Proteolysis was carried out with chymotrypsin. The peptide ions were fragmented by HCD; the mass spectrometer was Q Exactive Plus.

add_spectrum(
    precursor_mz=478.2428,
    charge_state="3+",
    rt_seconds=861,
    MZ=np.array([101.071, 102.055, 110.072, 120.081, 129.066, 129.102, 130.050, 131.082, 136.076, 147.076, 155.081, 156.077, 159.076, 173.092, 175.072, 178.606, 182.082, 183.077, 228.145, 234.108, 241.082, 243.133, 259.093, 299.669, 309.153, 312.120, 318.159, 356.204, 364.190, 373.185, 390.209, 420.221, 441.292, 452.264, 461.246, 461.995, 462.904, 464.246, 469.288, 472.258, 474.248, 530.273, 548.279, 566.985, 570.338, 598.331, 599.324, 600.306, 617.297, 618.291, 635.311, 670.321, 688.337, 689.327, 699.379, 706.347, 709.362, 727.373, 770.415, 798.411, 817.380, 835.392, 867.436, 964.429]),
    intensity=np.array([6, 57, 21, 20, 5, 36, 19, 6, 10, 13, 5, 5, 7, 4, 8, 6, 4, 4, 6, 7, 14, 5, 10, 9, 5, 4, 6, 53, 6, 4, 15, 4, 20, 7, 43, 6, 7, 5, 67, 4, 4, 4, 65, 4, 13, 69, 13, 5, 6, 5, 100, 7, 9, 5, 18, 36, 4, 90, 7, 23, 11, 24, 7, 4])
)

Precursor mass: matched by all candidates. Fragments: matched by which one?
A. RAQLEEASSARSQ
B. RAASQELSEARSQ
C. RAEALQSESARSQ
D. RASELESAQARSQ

RAQLEEASSARSQ, choice A. b and y ions matched in the spectrum: 20 for A, 6 for B, 7 for C and 6 for D.

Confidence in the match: 99%
Annotated peaks: 635.311 [y6], 727.373 [b6], 598.331 [b5], 469.288 [b4], 548.279 [y5], 102.055 [imm. E], 356.204 [b3], 461.246 [y4], 706.347 [y7], 835.392 [y8], 798.411 [b7], 441.292 [a4], 130.050 [y1-NH3], 699.379 [a6], 390.209 [y3], 241.082 [int. EE-H2O], 147.076 [y1], 570.338 [a5], 817.380 [y8-H2O], 259.093 [int. EE], 299.669 [b5^2+], 688.337 [y7-H2O], 175.072 [int. SS], 770.415 [a7], 452.264 [b4-NH3], 867.436 [b8-H2O], 234.108 [y2], 159.076 [int. AS], 364.190 [b6^2+], 178.606 [b3^2+], 617.297 [y6-H2O], 131.082 [int. AS-CO], 318.159 [y6^2+], 101.071 [imm. Q], 228.145 [b2], 243.133 [int. LE], 309.153 [y6-H2O^2+], 689.327 [y7-NH3], 129.066 [y1-H2O], 600.306 [b11^2+], 709.362 [b6-H2O], 373.185 [y3-NH3], 530.273 [y5-H2O], 964.429 [y9]